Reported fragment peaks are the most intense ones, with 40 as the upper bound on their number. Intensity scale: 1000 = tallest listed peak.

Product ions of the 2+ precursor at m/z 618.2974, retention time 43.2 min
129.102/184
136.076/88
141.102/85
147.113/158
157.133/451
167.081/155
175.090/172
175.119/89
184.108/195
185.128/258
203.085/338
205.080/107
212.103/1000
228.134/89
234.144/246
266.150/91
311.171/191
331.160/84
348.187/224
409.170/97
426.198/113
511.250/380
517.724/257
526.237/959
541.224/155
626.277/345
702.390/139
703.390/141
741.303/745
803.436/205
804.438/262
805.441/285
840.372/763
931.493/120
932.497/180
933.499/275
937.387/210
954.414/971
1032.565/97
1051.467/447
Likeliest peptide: IAPNVDDYNSK (almost certain)
Mods: none; Molecular formula: C53H82N14O20; Calculated monoisotopic mass: 1234.5830 Da; Error: -2.2 ppm; Bonds covered: 9 of 10; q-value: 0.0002; Neutral mass: 1234.580 Da; Order not shown by the fragments: I1-A2
Fragment matches: internal PN = 212.103, y8 = 954.414, y9^2 = 526.237, y7 = 840.372, y6 = 741.303, a2 = 157.133, y9 = 1051.467, y4 = 511.250, y5 = 626.277, b2 = 185.128, y9-NH3^2 = 517.724, y2 = 234.144, y3 = 348.187, y8-NH3 = 937.387, internal PN-CO = 184.108, internal PNV = 311.171, y1-H2O = 129.102, y1 = 147.113, internal PNVDD = 541.224, internal PNVD = 426.198, Imm-Y = 136.076, y3-NH3 = 331.160

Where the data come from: This one is from Marchantia polymorpha. Proteolysis: trypsin. The peptide ions were fragmented by HCD; the mass spectrometer was Orbitrap Exploris 480.